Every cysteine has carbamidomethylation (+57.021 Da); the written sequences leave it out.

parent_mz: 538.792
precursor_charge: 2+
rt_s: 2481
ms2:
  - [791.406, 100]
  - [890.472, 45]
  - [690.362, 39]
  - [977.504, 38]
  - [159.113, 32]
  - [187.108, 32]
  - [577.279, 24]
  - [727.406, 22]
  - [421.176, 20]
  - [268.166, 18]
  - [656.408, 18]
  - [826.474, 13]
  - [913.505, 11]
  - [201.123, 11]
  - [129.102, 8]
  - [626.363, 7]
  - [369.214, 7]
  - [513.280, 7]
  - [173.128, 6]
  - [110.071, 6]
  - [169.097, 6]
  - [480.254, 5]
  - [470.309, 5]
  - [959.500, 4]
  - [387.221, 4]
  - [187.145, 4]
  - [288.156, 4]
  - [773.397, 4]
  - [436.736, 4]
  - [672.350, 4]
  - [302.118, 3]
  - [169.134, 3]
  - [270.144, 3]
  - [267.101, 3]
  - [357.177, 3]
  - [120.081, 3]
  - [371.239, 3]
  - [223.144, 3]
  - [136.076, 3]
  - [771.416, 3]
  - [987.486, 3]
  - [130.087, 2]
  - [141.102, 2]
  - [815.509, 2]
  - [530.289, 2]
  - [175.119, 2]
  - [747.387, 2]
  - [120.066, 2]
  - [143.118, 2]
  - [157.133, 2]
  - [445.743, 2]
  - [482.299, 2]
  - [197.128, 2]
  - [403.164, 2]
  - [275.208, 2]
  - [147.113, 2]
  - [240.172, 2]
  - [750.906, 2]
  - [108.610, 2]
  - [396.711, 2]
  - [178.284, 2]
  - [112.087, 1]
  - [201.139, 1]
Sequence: VSVTIRP(ox)GMT (confidence 0.80); else VSVTIRPGM(ox)T (confidence 0.20)
These differ only in where the modification sits.
Measured neutral mass: 1075.569 Da
Peak annotations, assuming the first: y1 (120.066); y4 (421.176); y5 (577.279); y6 (690.362); y7 (791.406); y8 (890.472); y8++ (445.743); y9 (977.504); b2 (187.108); b4 (387.221); b6 (656.408); b8 (826.474); y4-H2O (403.164); y6-H2O (672.350); y7-H2O (773.397); y8-H2O++ (436.736); y9-H2O (959.500); y9-H2O++ (480.254); b2-H2O (169.097); b3-H2O (268.166); b4-H2O (369.214); b5-H2O (482.299); a2 (159.113); parent-NH3++ (530.289); int. VT-CO (173.128); int. VT (201.123); int. SVT-H2O (270.144); int. SVT (288.156); int. P(ox)GM (302.118); int. TIR (371.239); int. VTIR (470.309); imm(R-NH3) (112.087)

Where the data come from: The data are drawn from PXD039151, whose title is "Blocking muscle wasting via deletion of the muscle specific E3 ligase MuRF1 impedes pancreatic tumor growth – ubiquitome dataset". Source organism: Mus musculus. Experimental condition: material: tibialis anterior muscle (pooled); extract: diGly (K-ε-GG) ubiquitin remnant peptide enrichment. The enzyme used for digestion was trypsin. Instrument: Orbitrap Fusion Lumos, HCD.